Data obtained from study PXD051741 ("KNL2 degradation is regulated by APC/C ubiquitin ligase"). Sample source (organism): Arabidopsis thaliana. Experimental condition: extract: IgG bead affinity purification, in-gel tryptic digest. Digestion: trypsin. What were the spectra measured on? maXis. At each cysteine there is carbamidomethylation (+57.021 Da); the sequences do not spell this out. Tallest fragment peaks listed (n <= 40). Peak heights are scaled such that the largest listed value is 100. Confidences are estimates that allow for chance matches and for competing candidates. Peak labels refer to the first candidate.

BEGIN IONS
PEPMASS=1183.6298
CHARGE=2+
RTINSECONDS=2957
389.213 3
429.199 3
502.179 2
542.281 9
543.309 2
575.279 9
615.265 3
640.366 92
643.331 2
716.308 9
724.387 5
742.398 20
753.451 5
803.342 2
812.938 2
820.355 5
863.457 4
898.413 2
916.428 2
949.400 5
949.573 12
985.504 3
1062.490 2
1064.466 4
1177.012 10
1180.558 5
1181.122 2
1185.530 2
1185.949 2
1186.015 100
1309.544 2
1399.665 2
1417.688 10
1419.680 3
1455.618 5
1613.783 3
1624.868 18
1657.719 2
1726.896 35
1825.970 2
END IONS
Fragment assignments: y5 at 543.309 | y6 +P at 640.366 | y7 +I at 753.451 | y9 +PV at 949.573 | y16 at 1624.868 | y16^2 at 812.938 | y17^2 +T at 863.457 | b4 at 429.199 | b5 +I at 542.281 | b7 +VT at 742.398 | b14 at 1417.688 | b17 +PVI at 1726.896 | b7-H2O at 724.387 | b14-H2O at 1399.665
Putative peptide: DVDVIVTPTTGM[+15.9949]TAPVIPPDALK, good, 90%
Modifications: oxidation on M12 | Calculated mass: 2365.2451 Da | Precursor error: -0.0 ppm | Bonds covered: 8 of 22 | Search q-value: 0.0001